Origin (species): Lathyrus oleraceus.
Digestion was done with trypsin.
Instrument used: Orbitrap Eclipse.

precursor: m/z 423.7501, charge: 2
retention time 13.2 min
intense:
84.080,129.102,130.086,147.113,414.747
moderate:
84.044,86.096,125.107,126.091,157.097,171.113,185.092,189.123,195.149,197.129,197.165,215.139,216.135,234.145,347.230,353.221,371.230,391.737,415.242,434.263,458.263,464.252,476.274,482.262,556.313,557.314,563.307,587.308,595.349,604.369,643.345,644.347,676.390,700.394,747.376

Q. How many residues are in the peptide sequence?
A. 7 residues.

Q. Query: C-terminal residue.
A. K, that is, lysine.

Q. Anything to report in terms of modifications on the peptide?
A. No modifications to list.

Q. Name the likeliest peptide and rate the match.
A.
  ELKEISK (prob. 0.90)

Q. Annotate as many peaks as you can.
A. immonium K-NH3 = 84.080; y1-H2O = 129.102; y1-NH3 = 130.086; y1 = 147.113; prec-H2O++ = 414.747; immonium L/I = 86.096; y2 = 234.145; b4-H2O = 482.262; a2 = 215.139; y4 = 476.274; y5 = 604.369; y3 = 347.230; y4-H2O = 458.263; prec-NH3++ = 415.242; y2-H2O = 216.135; immonium E-H2O = 84.044; b6 = 700.394; b5-H2O = 595.349; b3 = 371.230; b3-H2O = 353.221